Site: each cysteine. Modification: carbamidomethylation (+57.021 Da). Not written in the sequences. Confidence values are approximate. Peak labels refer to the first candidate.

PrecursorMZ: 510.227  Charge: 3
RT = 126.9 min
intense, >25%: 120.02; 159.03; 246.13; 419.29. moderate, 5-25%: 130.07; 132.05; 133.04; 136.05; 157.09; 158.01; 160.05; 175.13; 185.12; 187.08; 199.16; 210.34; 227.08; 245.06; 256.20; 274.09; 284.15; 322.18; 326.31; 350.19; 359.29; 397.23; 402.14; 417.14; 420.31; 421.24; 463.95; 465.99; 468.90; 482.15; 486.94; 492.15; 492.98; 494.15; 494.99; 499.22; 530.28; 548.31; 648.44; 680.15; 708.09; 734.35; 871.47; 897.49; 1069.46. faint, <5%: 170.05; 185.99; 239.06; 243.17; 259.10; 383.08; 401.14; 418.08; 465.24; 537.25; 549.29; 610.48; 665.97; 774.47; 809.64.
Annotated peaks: 120.02 = imm(F), 136.05 = imm(Y), 157.09 = y(1)-H2O, 159.03 = imm(W), 175.13 = y(1), 210.34 = y(3)++, 246.13 = a(2), 256.20 = b(2)-H2O, 274.09 = b(2), 322.18 = y(2), 402.14 = y(3)-NH3, 419.29 = y(3), 420.31 = y(3) 13C, 482.15 = b(7)-H2O++, 499.22 = b(4)-H2O, 530.28 = y(4)-H2O, 548.31 = y(4), 549.29 = y(4) 13C, 734.35 = y(5), 897.49 = y(6), 1069.46 = y(8)
Plausible peptides:
  SWWGDYWEPFR 99%
Elemental formula: C76H89N17O18
Theoretical neutral mass: 1527.6571 Da
Intensity explained: 56%
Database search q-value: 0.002
Source protein: Coagulation factor V (F5, P12259)
Position in protein: 2090-2100
Taxon: Homo sapiens
Order not shown by the fragments: S1-W2, G4-D5

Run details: The sample comes from Homo sapiens. Experimental condition: material: neuron-derived exosomes from blood plasma; extract: L1CAM immunocapture, S-trap tryptic digest. Proteolysis: trypsin. Precursors were fragmented using HCD; instrument: Orbitrap Fusion. Expect fragment mass errors of up to 0.5 m/z.